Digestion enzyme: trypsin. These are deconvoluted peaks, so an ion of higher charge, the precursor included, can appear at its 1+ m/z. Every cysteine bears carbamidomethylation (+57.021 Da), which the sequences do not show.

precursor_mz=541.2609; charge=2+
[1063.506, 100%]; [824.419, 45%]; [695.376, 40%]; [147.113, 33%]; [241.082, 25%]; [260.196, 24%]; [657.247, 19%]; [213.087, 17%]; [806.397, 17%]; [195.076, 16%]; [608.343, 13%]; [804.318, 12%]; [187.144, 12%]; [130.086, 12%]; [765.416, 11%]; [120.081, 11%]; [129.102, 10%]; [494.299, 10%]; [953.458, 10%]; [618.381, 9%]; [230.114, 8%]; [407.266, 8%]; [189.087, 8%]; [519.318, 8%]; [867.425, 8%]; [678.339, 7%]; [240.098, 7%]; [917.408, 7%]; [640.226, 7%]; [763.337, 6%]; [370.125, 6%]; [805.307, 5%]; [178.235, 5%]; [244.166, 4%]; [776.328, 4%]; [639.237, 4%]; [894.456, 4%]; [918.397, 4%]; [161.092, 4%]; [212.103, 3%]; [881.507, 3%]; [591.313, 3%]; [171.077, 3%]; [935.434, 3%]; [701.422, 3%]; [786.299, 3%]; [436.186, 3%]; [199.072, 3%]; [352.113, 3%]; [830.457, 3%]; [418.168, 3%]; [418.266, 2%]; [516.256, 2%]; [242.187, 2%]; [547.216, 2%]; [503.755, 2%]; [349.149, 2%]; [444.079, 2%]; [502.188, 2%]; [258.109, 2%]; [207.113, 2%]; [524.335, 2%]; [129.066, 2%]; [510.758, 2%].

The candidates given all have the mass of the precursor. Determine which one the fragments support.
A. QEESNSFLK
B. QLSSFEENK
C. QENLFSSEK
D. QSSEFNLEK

Answer: A
Matched b and y ions by option: 9 for A, 2 for B, 4 for C and 2 for D.

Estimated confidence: very high, 99%
Peak labels: 147.113 is y1 +K | 260.196 is y2 +L | 407.266 is y3 +F | 494.299 is y4 +S | 608.343 is y5 +N | 695.376 is y6 +S | 824.419 is y7 +E | 953.458 is y8 +E | 258.109 is b2 +QE | 129.102 is y1-H2O | 130.086 is y1-NH3 | 242.187 is y2-H2O | 591.313 is y5-NH3 | 240.098 is b2-H2O | 241.082 is b2-NH3 | 370.125 is b3-NH3 | 657.247 is b6-H2O | 804.318 is b7-H2O | 805.307 is b7-NH3 | 917.408 is b8-H2O | 230.114 is a2 | 349.149 is NSF internal | 436.186 is SNSF internal | 120.081 is imm. F